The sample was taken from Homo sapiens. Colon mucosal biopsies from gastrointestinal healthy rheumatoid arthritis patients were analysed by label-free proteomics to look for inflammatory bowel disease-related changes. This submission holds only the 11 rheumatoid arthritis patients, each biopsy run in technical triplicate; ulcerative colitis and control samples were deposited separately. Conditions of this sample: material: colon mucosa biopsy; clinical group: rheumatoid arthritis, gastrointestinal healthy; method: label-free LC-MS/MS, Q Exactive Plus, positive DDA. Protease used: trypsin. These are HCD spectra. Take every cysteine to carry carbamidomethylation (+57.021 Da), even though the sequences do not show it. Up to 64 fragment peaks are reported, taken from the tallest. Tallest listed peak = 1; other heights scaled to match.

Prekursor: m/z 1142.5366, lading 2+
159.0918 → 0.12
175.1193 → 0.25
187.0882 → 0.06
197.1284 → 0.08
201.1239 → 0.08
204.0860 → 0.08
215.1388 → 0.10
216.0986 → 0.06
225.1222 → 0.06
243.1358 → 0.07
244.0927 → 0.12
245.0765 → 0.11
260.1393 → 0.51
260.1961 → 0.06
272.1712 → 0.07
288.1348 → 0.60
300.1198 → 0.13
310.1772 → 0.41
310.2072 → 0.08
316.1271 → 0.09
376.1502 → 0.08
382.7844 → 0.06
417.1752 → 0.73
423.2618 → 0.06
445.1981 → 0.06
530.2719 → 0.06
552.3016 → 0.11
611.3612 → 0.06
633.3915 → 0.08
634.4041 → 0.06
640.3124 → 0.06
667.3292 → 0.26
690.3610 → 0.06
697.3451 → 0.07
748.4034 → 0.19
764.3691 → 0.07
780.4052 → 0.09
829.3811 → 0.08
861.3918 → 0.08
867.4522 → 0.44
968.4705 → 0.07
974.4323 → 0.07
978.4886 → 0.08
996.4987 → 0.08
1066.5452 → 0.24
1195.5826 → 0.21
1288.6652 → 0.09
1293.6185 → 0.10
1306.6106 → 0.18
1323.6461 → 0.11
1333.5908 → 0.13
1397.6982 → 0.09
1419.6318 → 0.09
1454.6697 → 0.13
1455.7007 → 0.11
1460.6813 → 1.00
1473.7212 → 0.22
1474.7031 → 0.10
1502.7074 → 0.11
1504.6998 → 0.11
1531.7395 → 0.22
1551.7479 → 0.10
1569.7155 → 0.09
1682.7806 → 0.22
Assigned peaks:
- 310.1772: y2 +YK
- 423.2618: y3 +I
- 552.3016: y4 +E
- 667.3292: y5 +D
- 780.4052: y6 +I
- 867.4522: y7 +S
- 1066.5452: y9 +AQ
- 1195.5826: y10 +E
- 1323.6461: y11 +Q
- 1454.6697: y12 +M
- 1682.7806: y14 +NN
- 288.1348: b2 +TW
- 417.1752: b3 +E
- 829.3811: b7
- 978.4886: y8-NH3
- 1306.6106: y11-NH3
- 260.1393: a2
- 201.1239: internal-SI
- 215.1388: internal-EL-CO
- 216.0986: internal-QS
- 225.1222: internal-EL-H2O
- 243.1358: internal-EL
- 245.0765: internal-DE
- 316.1271: internal-WE
- 159.0918: imm. W
Rank 1: TWELANNMQEAQSIDEIYK selected as M+1 (prob. 90%)
PTMs: none; Chemical formula: C99H151N25O35S; Share of listed intensity explained: 52%; Species: Homo sapiens; Observed mass: 2283.059 Da (M+1 peak); Order taken from the database: T1-W2, L4-A5, A11-Q12, Y18-K19